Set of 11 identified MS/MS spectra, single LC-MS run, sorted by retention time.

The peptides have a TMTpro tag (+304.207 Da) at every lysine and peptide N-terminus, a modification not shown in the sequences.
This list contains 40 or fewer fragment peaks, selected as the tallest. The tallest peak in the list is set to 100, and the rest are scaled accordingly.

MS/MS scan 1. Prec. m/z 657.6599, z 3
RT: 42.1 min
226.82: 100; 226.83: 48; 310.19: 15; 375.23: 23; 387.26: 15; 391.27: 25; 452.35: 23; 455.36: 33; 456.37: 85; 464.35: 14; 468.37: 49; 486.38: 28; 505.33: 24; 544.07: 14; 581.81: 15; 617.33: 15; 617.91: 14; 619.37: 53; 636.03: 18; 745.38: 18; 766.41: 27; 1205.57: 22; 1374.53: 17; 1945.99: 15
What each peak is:
ion	m/z
y3	375.23
y11	1205.57
b2	505.33
b3	619.37
b4	766.41
Likeliest peptide: TVNM(+15.99)PSTATEEDISR
Assignment confidence: 0.90

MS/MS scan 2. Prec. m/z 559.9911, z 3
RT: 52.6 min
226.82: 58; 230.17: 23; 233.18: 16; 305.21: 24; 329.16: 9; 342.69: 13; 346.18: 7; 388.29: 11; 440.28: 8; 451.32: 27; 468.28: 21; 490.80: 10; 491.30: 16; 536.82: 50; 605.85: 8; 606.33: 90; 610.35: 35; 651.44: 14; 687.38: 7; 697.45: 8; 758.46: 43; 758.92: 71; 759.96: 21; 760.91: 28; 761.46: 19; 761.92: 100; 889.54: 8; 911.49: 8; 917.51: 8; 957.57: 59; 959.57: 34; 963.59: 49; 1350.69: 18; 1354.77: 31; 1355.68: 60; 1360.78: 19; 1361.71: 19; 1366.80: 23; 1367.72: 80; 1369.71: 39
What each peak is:
ion	m/z
y3	346.18
y5	606.33
y8(2+)	605.85
b1	468.28
b4(2+)	536.82
b5(2+)	610.35
y3-17	329.16
a1	440.28
whole tag	305.21
Likeliest peptide: YKGDFINGR
Assignment confidence: 0.95

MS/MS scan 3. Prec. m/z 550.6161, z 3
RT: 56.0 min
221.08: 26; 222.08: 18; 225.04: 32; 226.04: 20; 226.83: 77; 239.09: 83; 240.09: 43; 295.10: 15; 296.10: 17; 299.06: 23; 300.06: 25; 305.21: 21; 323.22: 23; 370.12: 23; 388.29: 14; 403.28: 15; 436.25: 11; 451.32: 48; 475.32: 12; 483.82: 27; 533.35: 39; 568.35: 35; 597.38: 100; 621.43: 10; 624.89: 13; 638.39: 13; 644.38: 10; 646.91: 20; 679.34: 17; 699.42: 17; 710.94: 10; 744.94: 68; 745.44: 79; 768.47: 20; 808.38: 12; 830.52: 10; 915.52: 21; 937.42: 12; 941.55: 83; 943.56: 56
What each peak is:
ion	m/z
y1	451.32
b1	436.25
b3	679.34
b4	808.38
b5	937.42
whole tag	305.21
Likeliest peptide: MNEEEFDK
Assignment confidence: 0.90

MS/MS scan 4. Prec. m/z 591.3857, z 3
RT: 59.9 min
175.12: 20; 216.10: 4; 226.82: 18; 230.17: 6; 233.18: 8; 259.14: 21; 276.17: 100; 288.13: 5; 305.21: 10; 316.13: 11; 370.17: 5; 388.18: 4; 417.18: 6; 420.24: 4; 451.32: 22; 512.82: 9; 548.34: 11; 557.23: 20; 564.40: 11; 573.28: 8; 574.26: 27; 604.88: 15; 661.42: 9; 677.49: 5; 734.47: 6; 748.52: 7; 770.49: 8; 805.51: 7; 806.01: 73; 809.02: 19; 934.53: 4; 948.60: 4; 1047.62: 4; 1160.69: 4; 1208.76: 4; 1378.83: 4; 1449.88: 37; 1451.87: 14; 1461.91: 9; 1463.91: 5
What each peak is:
ion	m/z
y1	451.32
y2	564.40
y3	677.49
y4	748.52
b4(2+)	512.82
b5(2+)	548.34
b6	1208.76
b6(2+)	604.88
b7(2+)	661.42
whole tag	305.21
Likeliest peptide: KEASAILK
Assignment confidence: 0.95

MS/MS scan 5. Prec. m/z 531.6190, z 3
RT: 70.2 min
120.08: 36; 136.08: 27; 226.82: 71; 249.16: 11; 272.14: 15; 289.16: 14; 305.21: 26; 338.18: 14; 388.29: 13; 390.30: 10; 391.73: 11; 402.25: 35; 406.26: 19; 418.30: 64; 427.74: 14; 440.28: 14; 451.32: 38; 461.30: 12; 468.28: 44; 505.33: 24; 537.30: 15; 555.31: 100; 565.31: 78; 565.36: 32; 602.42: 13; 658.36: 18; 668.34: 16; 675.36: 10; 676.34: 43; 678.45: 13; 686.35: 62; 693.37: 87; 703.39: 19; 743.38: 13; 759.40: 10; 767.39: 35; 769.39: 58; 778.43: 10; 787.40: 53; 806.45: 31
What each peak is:
ion	m/z
y2	289.16
y3	402.25
y4	565.31
y5	693.37
y6	806.45
b1	468.28
b2	555.31
b3	686.35
b4	787.40
y2-17	272.14
y5-17	676.34
b2-18	537.30
b3-18	668.34
b4-18	769.39
a1	440.28
a3	658.36
a4	759.40
Imm-Y	136.08
whole tag	305.21
Likeliest peptide: YSMTLQYLNR
Assignment confidence: 0.99

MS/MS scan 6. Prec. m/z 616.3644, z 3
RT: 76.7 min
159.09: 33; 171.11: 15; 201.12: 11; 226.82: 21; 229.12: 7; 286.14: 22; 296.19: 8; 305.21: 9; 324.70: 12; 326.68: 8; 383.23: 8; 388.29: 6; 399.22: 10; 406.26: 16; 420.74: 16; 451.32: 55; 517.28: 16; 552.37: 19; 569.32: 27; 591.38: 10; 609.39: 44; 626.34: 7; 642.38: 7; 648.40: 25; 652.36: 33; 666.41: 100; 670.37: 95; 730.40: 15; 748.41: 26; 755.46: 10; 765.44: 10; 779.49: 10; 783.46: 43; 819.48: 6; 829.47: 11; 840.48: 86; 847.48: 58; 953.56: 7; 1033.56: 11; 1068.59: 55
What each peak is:
ion	m/z
y1	451.32
y2	552.37
y3	609.39
y4	666.41
y5	779.49
b1	406.26
b2	569.32
b3	670.37
b4	783.46
b5	840.48
b6	953.56
b7	1068.59
y3-18	591.38
y3-18(2+)	296.19
y4-18	648.40
y4-18(2+)	324.70
b3-18	652.36
b4-18	765.44
a3	642.38
a4	755.46
internal-IG	171.11
internal-LD-28	201.12
internal-LD	229.12
internal-GLD	286.14
internal-IGLD	399.22
whole tag	305.21
Likeliest peptide: TYTIGLDLGGTK
Assignment confidence: 0.99

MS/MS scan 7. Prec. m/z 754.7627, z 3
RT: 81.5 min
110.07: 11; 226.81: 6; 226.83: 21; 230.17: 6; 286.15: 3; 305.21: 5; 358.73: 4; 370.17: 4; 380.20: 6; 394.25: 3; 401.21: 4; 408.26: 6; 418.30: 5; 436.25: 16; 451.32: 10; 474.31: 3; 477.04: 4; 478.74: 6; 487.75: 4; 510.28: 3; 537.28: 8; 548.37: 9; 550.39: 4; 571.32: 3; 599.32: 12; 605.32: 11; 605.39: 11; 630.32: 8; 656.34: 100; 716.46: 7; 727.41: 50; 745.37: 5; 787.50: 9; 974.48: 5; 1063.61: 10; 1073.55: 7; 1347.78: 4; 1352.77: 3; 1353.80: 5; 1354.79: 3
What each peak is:
ion	m/z
y1	451.32
y2	548.37
y3	605.39
b3	605.32
b7	974.48
b8	1073.55
whole tag	305.21
Likeliest peptide: DANPGSQVWVLSVGPK
Assignment confidence: 0.90

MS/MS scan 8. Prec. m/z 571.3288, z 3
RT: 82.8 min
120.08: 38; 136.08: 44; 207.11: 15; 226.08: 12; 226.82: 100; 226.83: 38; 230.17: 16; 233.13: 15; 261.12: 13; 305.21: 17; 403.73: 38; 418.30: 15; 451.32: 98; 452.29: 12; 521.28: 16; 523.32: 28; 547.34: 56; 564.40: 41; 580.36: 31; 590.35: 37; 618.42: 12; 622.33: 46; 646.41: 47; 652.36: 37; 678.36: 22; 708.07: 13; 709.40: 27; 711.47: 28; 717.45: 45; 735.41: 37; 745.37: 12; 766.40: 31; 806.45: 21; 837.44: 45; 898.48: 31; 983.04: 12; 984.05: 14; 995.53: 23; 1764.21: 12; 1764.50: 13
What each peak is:
ion	m/z
y4	521.28
y5	622.33
y6	735.41
y7	898.48
y8	995.53
b1	418.30
b2	547.34
b3	646.41
b4	717.45
a3	618.42
Imm-F	120.08
Imm-Y	136.08
whole tag	305.21
Likeliest peptide: IEVAPYITAQFR
Assignment confidence: 0.99

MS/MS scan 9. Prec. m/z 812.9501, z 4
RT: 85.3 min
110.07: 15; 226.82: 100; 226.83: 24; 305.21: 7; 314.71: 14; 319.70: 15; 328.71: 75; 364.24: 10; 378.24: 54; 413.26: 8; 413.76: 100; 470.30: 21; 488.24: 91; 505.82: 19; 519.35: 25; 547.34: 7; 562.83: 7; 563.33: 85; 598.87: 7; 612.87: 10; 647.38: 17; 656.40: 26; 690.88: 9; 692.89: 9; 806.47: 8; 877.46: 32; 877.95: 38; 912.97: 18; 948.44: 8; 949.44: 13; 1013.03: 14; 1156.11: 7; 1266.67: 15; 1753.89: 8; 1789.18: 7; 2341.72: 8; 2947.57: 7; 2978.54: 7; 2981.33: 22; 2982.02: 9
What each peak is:
ion	m/z
y4	488.24
y8	948.44
y9(2+)	690.88
y12	1753.89
y12(2+)	877.46
y13(2+)	912.97
y15(2+)	1013.03
b2	519.35
b3	656.40
b3(2+)	328.71
b4(2+)	378.24
b5(2+)	413.76
b6(2+)	470.30
b7(2+)	505.82
b8(2+)	563.33
b9(2+)	612.87
b3-18(2+)	319.70
b10-18(2+)	647.38
internal-PFEK	806.47
Imm-H	110.07
whole tag	305.21
y12(2+)+i	877.95
Likeliest peptide: ITHVALADVSLAPFEKPFTDPSER
Assignment confidence: 0.99

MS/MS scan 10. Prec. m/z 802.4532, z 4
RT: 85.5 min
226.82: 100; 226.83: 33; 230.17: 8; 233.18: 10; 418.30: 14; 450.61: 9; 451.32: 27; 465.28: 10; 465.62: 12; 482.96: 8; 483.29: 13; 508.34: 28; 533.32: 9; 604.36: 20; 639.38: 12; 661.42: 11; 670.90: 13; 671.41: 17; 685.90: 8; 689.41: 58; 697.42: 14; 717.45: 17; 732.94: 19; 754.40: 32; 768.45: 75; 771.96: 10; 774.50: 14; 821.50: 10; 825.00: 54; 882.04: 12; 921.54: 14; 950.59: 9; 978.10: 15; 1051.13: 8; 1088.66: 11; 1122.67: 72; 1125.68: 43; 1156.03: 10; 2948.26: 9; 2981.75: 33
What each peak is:
ion	m/z
y1	451.32
y2	508.34
y3	639.38
y4	754.40
b1	418.30
b7(2+)	697.42
b8(2+)	732.94
b9(2+)	768.45
b10(2+)	825.00
Likeliest peptide: LKEAQNTAALLTTFNEVDMGK
Assignment confidence: 0.90

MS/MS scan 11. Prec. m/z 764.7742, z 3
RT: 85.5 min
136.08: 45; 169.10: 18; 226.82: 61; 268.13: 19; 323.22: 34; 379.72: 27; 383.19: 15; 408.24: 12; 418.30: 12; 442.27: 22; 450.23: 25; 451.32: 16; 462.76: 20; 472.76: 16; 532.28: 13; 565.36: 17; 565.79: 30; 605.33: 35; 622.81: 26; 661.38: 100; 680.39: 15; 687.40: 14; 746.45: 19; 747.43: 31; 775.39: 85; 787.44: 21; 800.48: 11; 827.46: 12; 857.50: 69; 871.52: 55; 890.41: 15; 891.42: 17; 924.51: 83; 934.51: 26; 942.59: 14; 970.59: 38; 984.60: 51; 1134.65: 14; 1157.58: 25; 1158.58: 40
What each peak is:
ion	m/z
y1	451.32
y2	565.36
y3	680.39
y4	827.46
y5	924.51
y5(2+)	462.76
b1	418.30
b3	661.38
b5	871.52
b6	984.60
Likeliest peptide: IENPLLPTSVPFDNK
Assignment confidence: 0.99

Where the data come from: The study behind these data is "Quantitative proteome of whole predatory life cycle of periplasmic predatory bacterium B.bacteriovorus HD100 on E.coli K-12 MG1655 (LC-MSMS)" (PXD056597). The sample is from Bdellovibrio bacteriovorus HD100. Recorded for this sample: strain: HD100 and K-12 MG1655; material: cell pellet; genotype: wild type; medium: Ca/HEPES buffer. Protease: trypsin. MS used: Orbitrap Fusion Lumos.